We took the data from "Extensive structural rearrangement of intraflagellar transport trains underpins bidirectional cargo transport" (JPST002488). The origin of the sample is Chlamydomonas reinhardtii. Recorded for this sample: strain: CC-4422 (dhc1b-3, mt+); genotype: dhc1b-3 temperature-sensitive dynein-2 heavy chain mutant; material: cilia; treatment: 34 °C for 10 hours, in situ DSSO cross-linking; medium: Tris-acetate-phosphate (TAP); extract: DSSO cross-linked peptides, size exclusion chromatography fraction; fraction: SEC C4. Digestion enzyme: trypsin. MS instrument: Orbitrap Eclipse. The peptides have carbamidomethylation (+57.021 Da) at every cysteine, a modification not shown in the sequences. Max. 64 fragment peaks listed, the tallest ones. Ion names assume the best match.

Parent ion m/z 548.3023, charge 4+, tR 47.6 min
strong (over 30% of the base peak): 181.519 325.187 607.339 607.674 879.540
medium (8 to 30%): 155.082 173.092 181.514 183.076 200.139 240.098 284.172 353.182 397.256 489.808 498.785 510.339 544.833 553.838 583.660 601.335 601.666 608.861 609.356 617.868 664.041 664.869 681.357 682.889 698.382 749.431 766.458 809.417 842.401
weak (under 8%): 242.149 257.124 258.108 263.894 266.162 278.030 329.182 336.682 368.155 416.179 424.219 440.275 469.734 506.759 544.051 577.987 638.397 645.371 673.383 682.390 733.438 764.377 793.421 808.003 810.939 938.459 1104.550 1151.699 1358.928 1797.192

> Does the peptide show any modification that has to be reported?
No, none to report.

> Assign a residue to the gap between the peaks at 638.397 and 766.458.
The match is glutamine (Q): gap 128.061, residue mass 128.059.

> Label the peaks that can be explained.
284.172  y2
397.256  y3
510.339  y4
638.397  y5
766.458  y6
879.540  y7
440.275  y7(2+)
489.808  y8(2+)
553.838  y9(2+)
617.868  y10(2+)
682.390  y11(2+)
810.939  y13(2+)
583.660  y14(3+)
607.339  y15(3+)
664.041  y17(3+)
258.108  b3
266.162  y2-H2O
749.431  y6-NH3
609.356  y10-NH3(2+)
673.383  y11-H2O(2+)
183.076  b2-H2O
240.098  b3-H2O
353.182  b4-H2O
424.219  b5-H2O
681.357  b7-H2O
809.417  b8-H2O
938.459  b9-H2O
469.734  b9-H2O(2+)
173.092  a2
544.051  p-NH3(4+)
200.139  int AK
242.149  int LQ
257.124  int QQ
329.182  int AKE
607.674  y15(3+) iso1
682.889  y11(2+) iso1

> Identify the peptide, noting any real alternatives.
EAGLAKEQEQQVLQQLLHK
Confidence in the match: confident, 99%
Could also be: nothing close